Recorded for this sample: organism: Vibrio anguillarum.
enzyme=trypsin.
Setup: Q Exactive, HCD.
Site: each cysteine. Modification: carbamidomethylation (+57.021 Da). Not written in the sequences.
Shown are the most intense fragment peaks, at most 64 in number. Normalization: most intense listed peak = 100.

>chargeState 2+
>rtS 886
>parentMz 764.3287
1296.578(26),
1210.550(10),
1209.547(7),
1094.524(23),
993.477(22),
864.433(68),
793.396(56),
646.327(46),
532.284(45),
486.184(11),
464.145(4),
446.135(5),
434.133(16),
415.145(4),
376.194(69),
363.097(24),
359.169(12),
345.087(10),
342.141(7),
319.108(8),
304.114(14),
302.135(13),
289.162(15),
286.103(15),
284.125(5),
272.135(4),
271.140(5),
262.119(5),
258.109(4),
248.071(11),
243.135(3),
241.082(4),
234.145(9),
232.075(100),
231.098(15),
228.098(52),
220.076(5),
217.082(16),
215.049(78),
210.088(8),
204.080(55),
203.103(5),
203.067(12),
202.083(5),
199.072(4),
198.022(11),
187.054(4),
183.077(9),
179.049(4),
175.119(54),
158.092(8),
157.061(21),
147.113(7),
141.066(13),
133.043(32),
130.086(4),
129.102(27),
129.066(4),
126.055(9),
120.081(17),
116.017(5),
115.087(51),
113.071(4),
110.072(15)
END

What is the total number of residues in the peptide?
Residues: 14.

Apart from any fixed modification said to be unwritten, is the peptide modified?
No modifications to list.

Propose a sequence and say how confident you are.
ACSDTEAFNGVSNR, 0.99

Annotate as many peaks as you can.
{"y(1)": 175.119, "y(2)": 289.162, "y(3)": 376.194, "y(5)": 532.284, "y(6)": 646.327, "y(7)": 793.396, "y(8)": 864.433, "y(9)": 993.477, "y(10)": 1094.524, "y(11)": 1209.547, "y(12)": 1296.578, "b(2)": 232.075, "b(3)": 319.108, "b(4)": 434.133, "y(1)-NH3": 158.092, "y(2)-NH3": 272.135, "y(3)-NH3": 359.169, "a(2)": 204.080, "int(DT-H2O)": 199.072, "int(SN)": 202.083, "int(SD)": 203.067, "int(TE-CO)": 203.103, "int(DT)": 217.082, "int(CS-CO)": 220.076, "int(TE)": 231.098, "int(CS)": 248.071, "int(FN)": 262.119, "int(NGV)": 271.140, "int(TEA-H2O)": 284.125, "int(SDT-H2O)": 286.103, "int(TEA)": 302.135, "int(SDT)": 304.114, "int(CSD-H2O)": 345.087, "int(CSD)": 363.097, "int(CSDT)": 464.145, "immonium F": 120.081, "immonium C(cam)": 133.043, "y(11) isotope": 1210.550}

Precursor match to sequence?
The expected m/z is 764.3283, making the error +0.6 ppm.

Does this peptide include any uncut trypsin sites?
It has none.

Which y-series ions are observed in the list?
y1, y2, y3, y5, y6, y7, y8, y9, y10, y11 and y12.

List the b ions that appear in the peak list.
b2, b3 and b4.